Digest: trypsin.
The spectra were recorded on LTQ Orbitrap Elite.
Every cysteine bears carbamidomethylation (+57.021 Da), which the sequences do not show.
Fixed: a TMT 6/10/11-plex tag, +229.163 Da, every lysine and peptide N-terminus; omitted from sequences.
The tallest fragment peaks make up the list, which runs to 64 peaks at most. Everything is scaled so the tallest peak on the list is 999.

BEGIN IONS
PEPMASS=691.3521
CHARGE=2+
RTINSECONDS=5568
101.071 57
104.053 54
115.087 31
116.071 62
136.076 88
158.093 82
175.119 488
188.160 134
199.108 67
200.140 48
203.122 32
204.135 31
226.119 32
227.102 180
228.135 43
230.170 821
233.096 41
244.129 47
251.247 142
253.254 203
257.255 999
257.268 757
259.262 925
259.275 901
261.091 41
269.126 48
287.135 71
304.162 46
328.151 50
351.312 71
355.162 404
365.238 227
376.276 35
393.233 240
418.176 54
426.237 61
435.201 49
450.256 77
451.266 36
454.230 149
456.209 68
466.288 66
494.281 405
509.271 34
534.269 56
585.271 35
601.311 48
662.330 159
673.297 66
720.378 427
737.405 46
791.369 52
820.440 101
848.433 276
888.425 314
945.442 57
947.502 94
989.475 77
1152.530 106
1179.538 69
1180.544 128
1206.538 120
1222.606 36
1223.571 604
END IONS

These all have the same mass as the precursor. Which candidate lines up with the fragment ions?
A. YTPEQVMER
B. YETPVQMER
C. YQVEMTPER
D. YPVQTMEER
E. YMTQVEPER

The answer is A. For the b and y ions, the match counts are 13 for A, 8 for B, 4 for C, 4 for D and 4 for E.

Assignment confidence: 99%
Interpreted peaks:
175.12 y1 +R
304.16 y2 +E
435.20 y3 +M
534.27 y4 +V
662.33 y5 +Q
791.37 y6 +E
888.43 y7 +P
989.48 y8 +T
393.23 b1 +Y
494.28 b2 +T
720.38 b4 +PE
848.43 b5 +Q
947.50 b6 +V
158.09 y1-NH3
287.14 y2-NH3
418.18 y3-NH3
365.24 a1
466.29 a2
820.44 a5
328.15 int(TPE)
355.16 int(PEQ)
454.23 int(PEQV)
456.21 int(TPEQ)
585.27 int(PEQVM)
101.07 Imm-Q
104.05 Imm-M
136.08 Imm-Y
230.17 intact tag